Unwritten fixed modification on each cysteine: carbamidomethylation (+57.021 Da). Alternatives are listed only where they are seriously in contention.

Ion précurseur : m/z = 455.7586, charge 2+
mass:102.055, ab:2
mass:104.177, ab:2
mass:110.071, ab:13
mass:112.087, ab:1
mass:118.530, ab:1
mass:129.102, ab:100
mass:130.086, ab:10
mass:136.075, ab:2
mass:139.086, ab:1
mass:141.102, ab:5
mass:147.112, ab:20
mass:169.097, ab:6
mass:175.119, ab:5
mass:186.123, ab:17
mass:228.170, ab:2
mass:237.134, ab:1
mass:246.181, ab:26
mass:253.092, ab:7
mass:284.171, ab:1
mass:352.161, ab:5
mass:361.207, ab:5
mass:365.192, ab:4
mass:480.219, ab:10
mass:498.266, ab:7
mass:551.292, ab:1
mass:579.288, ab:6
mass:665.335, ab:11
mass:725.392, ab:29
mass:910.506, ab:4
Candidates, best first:
- GKGAVHDVK: 99%
Chemical formula: C39H67N13O12; Calculated monoisotopic mass: 909.5032 Da; Error: -0.6 ppm; Cleavages seen: 5 of 8; Species: Homo sapiens; Stretches of unproven order: G1-K2, G3-V5
Peak labels:
y1-H2O	129.102
y7	725.392
y2	246.181
y1	147.112
b2	186.123
imm. H	110.071
b7	665.335
y1-NH3	130.086
internal HD	253.092
y4	498.266
b2-NH3	169.097
y3	361.207
internal VHD	352.161
p	910.506
internal GAVH	365.192
y2-H2O	228.170
internal VH	237.134

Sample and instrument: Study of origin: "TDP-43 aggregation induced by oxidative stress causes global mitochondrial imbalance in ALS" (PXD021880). Organism of origin: Mus musculus. The proteins were cleaved with trypsin. Tandem mass spectra were obtained on Q Exactive HF. Where isotope peaks gave a fragment's charge, it was converted to its singly charged m/z.